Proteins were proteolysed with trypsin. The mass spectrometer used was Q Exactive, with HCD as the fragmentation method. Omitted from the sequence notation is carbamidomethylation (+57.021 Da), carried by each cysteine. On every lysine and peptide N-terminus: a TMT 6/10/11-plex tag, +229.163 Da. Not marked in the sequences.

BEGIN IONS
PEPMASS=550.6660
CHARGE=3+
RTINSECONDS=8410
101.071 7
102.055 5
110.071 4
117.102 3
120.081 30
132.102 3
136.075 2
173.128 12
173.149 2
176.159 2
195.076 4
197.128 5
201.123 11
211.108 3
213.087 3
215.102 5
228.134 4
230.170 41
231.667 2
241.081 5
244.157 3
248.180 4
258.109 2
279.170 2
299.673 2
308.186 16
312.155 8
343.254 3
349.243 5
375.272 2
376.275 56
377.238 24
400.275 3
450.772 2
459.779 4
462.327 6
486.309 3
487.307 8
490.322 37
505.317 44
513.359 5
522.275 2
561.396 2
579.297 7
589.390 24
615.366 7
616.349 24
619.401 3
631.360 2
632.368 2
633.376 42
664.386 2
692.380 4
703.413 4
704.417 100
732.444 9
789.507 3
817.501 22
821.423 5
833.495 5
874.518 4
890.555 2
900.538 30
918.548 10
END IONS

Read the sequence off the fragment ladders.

The precursor has m/z 550.6660 and charge 3+, which gives a neutral mass of 1648.976 Da.

y series read C-terminus first; origin at water plus a proton (19.018):
y1 376.275: +357.257 = K(+229.16)
y2 505.317: +129.042 = E
y3 633.376: +128.059 = Q
y4 732.444: +99.068 = V
y5 833.495: +101.051 = T
Spacing between the final y ion and MH+: 816.49 = an unresolved gap

b series, read from the N-terminus, starting from a proton (1.007):
b1 377.238: +376.231 = F with the terminal +229.16
b2 490.322: +113.084 = L/I
b3 589.390: +99.068 = V
b4 704.417: +115.027 = D
b5 817.501: +113.084 = L/I
b6 918.548: +101.047 = T

Calculated mass 1648.981 Da; matched peptide FIVDLTVQEK. The steps do not tell L from I, so the letters chosen there are not shown by the ladders.

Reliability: 99%
Peak assignments:
376.28	y1
505.32	y2
633.38	y3
732.44	y4
833.50	y5
377.24	b1
490.32	b2
589.39	b3
704.42	b4
817.50	b5
918.55	b6
487.31	y2-18
244.16	y2-18^2
615.37	y3-18
616.35	y3-17
308.19	y3-18^2
900.54	b6-18
349.24	a1
462.33	a2
561.40	a3
789.51	a5
890.56	a6
173.13	int TV-28
201.12	int TV
215.10	int VD
228.13	int VQ
258.11	int QE
101.07	immonium Q
102.06	immonium E
120.08	immonium F
230.17	tag ion